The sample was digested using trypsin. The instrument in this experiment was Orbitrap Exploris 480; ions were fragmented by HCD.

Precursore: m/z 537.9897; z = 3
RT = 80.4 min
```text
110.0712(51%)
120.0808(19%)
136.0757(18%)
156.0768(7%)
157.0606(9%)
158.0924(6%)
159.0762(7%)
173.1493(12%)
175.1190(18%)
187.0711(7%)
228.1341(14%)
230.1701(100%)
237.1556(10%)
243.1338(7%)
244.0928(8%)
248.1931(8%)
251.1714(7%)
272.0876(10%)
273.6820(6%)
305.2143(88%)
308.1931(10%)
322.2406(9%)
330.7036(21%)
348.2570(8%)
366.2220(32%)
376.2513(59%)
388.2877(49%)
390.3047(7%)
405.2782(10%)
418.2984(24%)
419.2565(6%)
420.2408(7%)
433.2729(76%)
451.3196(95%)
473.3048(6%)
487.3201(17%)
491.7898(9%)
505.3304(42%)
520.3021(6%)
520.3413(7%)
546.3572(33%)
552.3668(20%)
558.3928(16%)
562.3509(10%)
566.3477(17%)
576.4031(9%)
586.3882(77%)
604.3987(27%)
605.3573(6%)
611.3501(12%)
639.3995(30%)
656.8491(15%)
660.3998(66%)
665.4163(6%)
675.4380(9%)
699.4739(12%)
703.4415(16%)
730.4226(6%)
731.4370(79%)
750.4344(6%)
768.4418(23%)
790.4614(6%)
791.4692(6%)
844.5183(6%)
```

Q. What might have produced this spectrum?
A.
1) [+304.2071]-QLNAIESTK[+304.2071] | 99%

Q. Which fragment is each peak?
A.
305.2143  cleaved tag
405.2782  a1
433.2729  b1
451.3196  y1
546.3572  b2
552.3668  y2
639.3995  y3
660.3998  b3
703.4415  a4
731.4370  b4
750.4344  y4-H2O
768.4418  y4
844.5183  b5

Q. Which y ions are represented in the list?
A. y1, y2, y3 and y4.

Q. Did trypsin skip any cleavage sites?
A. No.

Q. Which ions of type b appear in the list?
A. b1, b2, b3, b4 and b5.